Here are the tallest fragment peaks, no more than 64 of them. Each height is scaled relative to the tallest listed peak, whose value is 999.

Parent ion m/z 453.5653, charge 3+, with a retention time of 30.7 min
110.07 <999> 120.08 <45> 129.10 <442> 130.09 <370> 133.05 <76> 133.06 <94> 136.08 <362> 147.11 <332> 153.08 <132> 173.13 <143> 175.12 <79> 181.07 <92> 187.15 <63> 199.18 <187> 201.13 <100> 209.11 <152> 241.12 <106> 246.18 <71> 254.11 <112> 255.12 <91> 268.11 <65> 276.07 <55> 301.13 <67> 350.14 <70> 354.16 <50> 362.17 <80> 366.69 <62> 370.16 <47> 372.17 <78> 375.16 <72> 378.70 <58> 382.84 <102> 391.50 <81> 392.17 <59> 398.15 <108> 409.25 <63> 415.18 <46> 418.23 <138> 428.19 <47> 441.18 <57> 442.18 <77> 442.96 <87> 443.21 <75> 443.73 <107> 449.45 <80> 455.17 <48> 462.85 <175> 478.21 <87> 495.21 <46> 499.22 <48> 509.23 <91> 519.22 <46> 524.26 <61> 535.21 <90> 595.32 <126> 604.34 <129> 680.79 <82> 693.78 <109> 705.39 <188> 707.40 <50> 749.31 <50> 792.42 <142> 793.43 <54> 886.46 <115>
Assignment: LIAHSANSM(ox)GWR
Confidence in the match: tentative
Precursor neutral mass: 1357.674 Da
Assigned peaks: immonium H 110.07 | y(1) 175.12 | a(2) 199.18 | y(6)-NH3++ 375.16 | y(3) 418.23 | y(6)-NH3 749.31

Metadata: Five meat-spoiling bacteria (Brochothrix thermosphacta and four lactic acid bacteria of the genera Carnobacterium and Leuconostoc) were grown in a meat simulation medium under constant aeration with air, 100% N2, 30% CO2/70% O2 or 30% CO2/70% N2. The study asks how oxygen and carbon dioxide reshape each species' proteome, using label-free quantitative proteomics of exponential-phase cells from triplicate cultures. Sample details: material: bacterial cells; medium: meat simulation medium; time: exponential growth phase. Digest: trypsin. Setup: Q Exactive HF-X, HCD.